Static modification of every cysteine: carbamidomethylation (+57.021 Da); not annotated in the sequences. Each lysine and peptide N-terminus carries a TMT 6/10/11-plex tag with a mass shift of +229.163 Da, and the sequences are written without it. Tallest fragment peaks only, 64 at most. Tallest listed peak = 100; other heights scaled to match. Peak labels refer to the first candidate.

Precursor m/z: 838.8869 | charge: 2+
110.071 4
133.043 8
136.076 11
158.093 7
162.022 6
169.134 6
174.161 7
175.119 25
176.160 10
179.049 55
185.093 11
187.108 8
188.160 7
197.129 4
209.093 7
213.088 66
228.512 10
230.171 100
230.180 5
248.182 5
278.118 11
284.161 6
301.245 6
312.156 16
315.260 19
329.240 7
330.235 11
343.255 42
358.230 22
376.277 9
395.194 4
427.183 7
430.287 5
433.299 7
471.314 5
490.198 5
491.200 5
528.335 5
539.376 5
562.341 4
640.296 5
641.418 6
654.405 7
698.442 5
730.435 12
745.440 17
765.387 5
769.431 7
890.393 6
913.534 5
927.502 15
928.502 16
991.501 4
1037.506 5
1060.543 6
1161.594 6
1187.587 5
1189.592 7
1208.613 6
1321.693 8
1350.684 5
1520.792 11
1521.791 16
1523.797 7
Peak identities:
m/z 179.049: y1 +C
m/z 278.118: y2 +V
m/z 490.198: y4 +PD
m/z 343.255: b1 +I
m/z 539.376: b3 +PV
m/z 654.405: b4 +D
m/z 769.431: b5 +D
m/z 927.502: b7 +TG
m/z 1187.587: b9 +ME
m/z 315.260: a1
m/z 312.156: internal PVD
m/z 427.183: internal PVDD
m/z 133.043: C(cam) immonium
m/z 230.171: whole tag
m/z 928.502: b7+i
Top candidate: IPVDDTGMEPDVC
Confidence in the match: 99%
Modified residues: only the fixed ones; Molecular formula: C67[13C]4H114N15[15N]O26S2; Precursor error: -2.6 ppm; Backbone bonds with an ion: 8 of 12; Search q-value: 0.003; Organism: Saccharomyces cerevisiae; Order not fixed by the main ion series: P2-V3, T6-G7, M8-E9, P10-D11

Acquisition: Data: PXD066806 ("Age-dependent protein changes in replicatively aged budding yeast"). Sampled organism(s): Saccharomyces cerevisiae. Sample details: strain: BY4743 (diploid); material: isolated nuclei. The proteins were cleaved with trypsin. Mass spectrometer: Q Exactive.